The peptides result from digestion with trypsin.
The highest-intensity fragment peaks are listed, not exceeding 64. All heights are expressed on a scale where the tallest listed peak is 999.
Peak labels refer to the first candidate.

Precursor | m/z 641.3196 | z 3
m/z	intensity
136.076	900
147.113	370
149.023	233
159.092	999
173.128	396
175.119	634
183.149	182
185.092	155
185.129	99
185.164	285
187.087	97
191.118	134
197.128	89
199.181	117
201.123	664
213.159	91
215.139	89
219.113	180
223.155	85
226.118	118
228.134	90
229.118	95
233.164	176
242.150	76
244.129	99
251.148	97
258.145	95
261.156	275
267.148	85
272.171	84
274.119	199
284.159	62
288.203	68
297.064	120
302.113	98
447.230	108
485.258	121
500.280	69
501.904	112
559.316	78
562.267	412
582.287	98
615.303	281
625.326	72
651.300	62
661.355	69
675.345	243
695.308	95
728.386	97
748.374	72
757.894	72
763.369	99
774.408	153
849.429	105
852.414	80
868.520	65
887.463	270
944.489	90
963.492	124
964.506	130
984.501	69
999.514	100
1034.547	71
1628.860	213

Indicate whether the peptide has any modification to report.
Yes, record oxidation on M9.

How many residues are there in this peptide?
15 residues.

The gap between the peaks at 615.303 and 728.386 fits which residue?
The two peaks differ by 113.083; this matches leucine or isoleucine (L/I), residue mass 113.084.

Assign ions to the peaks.
147.11 y1 +K, 261.16 y2 +N, 447.23 y3 +W, 562.27 y4 +D, 675.35 y5 +I, 774.41 y6 +V, 229.12 b2 +DL, 615.30 b5 +KEE, 728.39 b6 +L, 244.13 y2-17, 944.49 y8-64, 201.12 a2, 159.09 W immonium

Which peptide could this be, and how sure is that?
DLKEELWSM[+15.9949]VIDWNK (0.99)

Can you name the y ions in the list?
y1, y2, y3, y4, y5 and y6.